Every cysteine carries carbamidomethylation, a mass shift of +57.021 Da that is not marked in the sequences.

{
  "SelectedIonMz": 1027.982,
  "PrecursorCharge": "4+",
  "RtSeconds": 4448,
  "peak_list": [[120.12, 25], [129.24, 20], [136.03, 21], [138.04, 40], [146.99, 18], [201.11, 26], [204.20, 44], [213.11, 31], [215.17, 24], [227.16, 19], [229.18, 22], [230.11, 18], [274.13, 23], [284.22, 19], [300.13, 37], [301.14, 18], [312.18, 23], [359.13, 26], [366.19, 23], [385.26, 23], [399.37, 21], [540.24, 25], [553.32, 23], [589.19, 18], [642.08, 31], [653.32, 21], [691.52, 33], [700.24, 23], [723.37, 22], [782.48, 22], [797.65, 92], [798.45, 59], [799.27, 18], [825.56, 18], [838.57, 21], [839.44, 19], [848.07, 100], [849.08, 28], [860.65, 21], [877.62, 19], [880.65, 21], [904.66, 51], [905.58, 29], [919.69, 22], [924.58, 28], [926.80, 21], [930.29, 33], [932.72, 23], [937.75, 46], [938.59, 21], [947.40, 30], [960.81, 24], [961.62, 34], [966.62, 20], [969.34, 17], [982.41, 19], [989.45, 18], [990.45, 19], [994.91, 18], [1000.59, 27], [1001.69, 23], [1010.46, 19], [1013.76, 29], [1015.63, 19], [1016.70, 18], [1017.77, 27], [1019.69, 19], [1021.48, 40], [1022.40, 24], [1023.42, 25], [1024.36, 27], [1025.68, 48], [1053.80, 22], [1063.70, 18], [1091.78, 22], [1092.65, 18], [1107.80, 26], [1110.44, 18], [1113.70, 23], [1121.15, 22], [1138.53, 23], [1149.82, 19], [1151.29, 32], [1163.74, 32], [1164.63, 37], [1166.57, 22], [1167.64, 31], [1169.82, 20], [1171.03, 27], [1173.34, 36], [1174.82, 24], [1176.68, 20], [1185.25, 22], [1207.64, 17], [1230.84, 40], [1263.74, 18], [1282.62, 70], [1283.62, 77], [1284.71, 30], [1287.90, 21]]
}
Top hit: VEAVDADCSPQ[+0.9840]FSQICSYEIITPDVPFTVDKDGYIK at M+1 (0.55); else VEAVDADCSPQFSQ[+0.9840]ICSYEIITPDVPFTVDKDGYIK at M+1 (0.30)
Source protein: Calsyntenin-1 (CLSTN1, O94985) | Residues: 185-220 | Observed mass: 4107.899 Da (M+1 peak)
Matched peaks (top candidate): y15(2+) (848.07), y14(2+) (797.65), y11 (1282.62), y16(2+) (904.66), y18(2+) (1025.68), y8 (937.75), y21(2+) (1230.84), b3 (300.13), b11 (1173.34), y24(3+) (930.29), y12(2+) (691.52), y11(2+) (642.08), b9 (947.40), a2 (201.11), Imm-F (120.12), parent-H2O(4+) (1023.42), b7 (700.24), y6 (723.37), b2 (229.18), Imm-Y (136.03), b4 (399.37), y8 13C (938.59), y7 (838.57), y1 (146.99), b21(2+) (1207.64)

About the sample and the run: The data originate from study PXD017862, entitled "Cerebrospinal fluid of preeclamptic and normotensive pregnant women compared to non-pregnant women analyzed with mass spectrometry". The analysed material came from Homo sapiens. Sample details: material: cerebrospinal fluid; clinical group: non-pregnant. The protease here was trypsin. Fragment spectra were generated by HCD and measured on Orbitrap Fusion Lumos. Fragments were measured at unit resolution, so match them within 0.5 m/z.